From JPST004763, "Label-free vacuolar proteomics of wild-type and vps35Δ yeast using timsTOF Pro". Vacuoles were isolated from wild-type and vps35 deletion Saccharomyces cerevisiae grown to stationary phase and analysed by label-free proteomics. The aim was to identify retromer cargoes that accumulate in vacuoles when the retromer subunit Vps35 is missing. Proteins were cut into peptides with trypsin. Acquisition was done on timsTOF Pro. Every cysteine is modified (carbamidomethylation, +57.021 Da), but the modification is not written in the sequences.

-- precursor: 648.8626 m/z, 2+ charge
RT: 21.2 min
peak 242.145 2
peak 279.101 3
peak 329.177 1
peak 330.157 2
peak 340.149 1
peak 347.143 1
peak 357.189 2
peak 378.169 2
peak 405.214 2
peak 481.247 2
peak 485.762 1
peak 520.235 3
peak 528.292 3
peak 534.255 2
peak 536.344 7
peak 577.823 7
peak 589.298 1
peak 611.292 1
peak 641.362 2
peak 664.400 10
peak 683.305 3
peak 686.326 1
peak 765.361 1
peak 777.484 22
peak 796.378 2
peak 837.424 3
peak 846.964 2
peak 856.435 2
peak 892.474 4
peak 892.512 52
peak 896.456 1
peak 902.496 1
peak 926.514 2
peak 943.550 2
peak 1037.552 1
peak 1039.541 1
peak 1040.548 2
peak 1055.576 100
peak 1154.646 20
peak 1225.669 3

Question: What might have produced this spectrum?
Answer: AAVYDLQYILK [0.99]

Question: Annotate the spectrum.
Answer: 242.145 [b3], 405.214 [b4], 520.235 [b5], 528.292 [y8(2+)], 536.344 [y4], 577.823 [y9(2+)], 664.400 [y5], 777.484 [y6], 892.512 [y7], 1037.552 [y8-18], 1055.576 [y8], 1154.646 [y9], 1225.669 [y10]

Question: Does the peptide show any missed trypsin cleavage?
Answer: No site was missed.